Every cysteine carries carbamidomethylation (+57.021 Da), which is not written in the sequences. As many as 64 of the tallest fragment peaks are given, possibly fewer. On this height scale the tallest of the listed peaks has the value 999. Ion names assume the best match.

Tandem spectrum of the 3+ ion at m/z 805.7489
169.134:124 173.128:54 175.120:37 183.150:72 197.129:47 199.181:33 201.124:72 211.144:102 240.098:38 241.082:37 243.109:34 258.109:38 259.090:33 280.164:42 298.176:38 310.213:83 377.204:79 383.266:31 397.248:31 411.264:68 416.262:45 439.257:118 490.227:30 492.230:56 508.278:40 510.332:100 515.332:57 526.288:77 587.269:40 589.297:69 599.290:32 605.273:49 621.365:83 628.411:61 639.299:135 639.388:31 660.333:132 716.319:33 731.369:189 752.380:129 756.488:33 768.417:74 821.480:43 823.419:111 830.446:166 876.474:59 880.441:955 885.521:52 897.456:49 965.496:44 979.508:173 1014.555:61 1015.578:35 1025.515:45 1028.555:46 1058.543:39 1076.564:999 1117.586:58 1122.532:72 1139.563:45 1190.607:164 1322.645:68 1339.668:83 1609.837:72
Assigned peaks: 377.20 (y3 +TEK), 492.23 (y4 +D), 639.30 (y5 +F), 752.38 (y6 +I), 823.42 (y7 +A), 880.44 (y8 +G), 979.51 (y9 +V), 1076.56 (y10 +P), 1190.61 (y11 +N), 201.12 (b2 +LS), 298.18 (b3 +P), 411.26 (b4 +L), 510.33 (b5 +V), 1339.67 (b12), 1058.54 (y10-H2O), 280.16 (b3-H2O), 621.37 (b6-H2O), 821.48 (b8-H2O), 1322.65 (b12-NH3), 173.13 (a2), 383.27 (a4), 169.13 (int. PV-CO), 183.15 (int. PL-CO), 197.13 (int. PV), 211.14 (int. PL), 240.10 (int. EQ-H2O), 241.08 (int. EE-H2O), 243.11 (int. QN), 258.11 (int. EQ), 259.09 (int. EE), 310.21 (int. PLV), 439.26 (int. PLVE), 526.29 (int. PLVES)
Rank 1: LSPLVESIEEQNPVGAIFDTEK, 0.99
Theoretical neutral mass: 2414.2217 Da | Mass error: +1.3 ppm | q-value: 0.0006 | Protein: Desmoplakin-B (dspb, A0A8M9PQ61) | Organism: Danio rerio | Measured neutral mass: 2414.225 Da

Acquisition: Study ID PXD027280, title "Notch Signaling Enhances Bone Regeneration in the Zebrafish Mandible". The sample was prepared from Danio rerio. Proteins were proteolysed with trypsin. The instrument in this experiment was Q Exactive HF. These are deconvoluted peaks, so an ion of higher charge, the precursor included, can appear at its 1+ m/z.